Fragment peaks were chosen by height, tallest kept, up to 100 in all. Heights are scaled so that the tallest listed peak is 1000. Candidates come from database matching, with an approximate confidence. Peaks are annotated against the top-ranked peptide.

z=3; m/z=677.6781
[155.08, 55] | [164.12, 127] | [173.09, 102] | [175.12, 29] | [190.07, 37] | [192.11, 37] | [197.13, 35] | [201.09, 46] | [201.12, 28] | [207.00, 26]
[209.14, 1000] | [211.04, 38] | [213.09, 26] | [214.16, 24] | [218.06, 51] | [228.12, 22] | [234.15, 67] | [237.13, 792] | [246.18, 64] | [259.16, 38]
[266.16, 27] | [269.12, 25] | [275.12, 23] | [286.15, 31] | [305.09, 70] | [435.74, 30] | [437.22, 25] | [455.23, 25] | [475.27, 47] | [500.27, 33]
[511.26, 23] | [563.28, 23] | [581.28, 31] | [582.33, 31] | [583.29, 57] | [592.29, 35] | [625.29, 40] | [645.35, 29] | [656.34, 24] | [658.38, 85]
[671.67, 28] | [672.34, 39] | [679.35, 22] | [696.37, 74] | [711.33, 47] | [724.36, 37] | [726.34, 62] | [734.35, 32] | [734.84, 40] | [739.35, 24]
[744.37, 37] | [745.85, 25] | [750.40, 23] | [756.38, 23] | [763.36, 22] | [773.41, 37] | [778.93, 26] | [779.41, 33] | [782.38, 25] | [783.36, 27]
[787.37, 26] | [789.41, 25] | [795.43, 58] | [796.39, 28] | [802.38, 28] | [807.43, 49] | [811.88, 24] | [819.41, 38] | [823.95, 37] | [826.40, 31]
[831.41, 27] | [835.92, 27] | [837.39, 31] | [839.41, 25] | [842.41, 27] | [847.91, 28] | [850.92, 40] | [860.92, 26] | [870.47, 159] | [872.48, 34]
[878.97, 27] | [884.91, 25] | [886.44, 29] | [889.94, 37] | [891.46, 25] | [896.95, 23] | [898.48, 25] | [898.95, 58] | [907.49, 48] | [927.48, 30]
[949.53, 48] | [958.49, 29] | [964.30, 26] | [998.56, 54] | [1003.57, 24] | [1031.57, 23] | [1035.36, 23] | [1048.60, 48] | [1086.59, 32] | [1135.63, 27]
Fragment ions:
* 870.47 = y9+
* 305.09 = b3+
* 246.18 = y2+
* 998.56 = y10+
* 218.06 = b2+
* 807.43 = y15++
* 907.49 = y17++
* 190.07 = a2+
* 773.41 = y8+
* 581.28 = b10++
* 435.74 = y9++
* 927.48 = y18-NH3++
* 671.67 = precursor-H2O+++
* 1135.63 = y11+
* 778.93 = y14++
* 898.48 = y17-H2O++
* 884.91 = b17-NH3++
* 656.34 = y12-H2O++
* 756.38 = y8-NH3+
Rank 1: C(cam)GSLGNIH(cam)HKPGGGQVEVK [very low, 30%]; alternatively C(cam)GSLGNIHH(cam)KPGGGQVEVK [very low, 10%]
The doubt is over which residue is modified.
Observed mass: 2030.012 Da

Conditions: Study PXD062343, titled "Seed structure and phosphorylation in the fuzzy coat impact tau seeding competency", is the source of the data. This sample is of Homo sapiens origin. The study asks how tau filament core structure and phosphorylation of the disordered fuzzy coat affect tau seeding in primary neurons and mice. For the proteomics part, tau was phosphorylated in vitro with single kinases (CK1 delta, GSK3 beta, SAPK4) or a combination of all three. Excised gel bands were analysed by LC-MS/MS to map phosphorylation sites against untreated tau, with one run per treatment. Experimental condition: treatment: GSK3 beta kinase. The proteins underwent trypsin digestion. Fragmentation by HCD; spectra measured on Orbitrap Exploris 480.